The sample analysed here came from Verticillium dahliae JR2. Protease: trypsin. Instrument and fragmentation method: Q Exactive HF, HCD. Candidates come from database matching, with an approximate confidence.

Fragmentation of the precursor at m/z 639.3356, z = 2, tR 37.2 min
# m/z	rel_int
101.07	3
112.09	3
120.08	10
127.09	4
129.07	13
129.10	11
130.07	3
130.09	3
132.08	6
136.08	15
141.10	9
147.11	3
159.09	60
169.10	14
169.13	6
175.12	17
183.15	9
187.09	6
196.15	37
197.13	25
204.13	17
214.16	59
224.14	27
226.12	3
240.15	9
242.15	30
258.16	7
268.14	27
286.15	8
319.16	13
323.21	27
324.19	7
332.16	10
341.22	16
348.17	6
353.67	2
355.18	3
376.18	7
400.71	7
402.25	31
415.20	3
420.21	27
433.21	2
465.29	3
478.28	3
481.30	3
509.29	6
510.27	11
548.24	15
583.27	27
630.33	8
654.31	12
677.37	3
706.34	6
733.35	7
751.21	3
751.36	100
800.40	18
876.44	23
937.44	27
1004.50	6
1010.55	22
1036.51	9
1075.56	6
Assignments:
147.11	y(1) +K
319.16	y(2) +D(cam)
420.21	y(3) +T
583.27	y(4) +Y
654.31	y(5) +A
751.36	y(6) +P
376.18	y(6)^2
937.44	y(7) +W
1036.51	y(8) +V
242.15	b(2) +QI
341.22	b(3) +V
129.10	y(1)-H2O
130.09	y(1)-NH3
733.35	y(6)-H2O
224.14	b(2)-H2O
323.21	b(3)-H2O
324.19	b(3)-NH3
509.29	b(4)-H2O
510.27	b(4)-NH3
677.37	b(6)-H2O
101.07	a(1)
214.16	a(2)
630.33	precursor-H2O^2
141.10	PA-CO internal
169.10	PA internal
258.16	VW-CO internal
286.15	VW internal
332.16	PAY internal
355.18	WPA internal
433.21	PAYT internal
136.08	immonium Y
159.09	immonium W
Leading candidate: QIVWPAYTD(cam)K, probability 0.75; alternatively something unlisted, probability 0.25
Observed mass: 1276.657 Da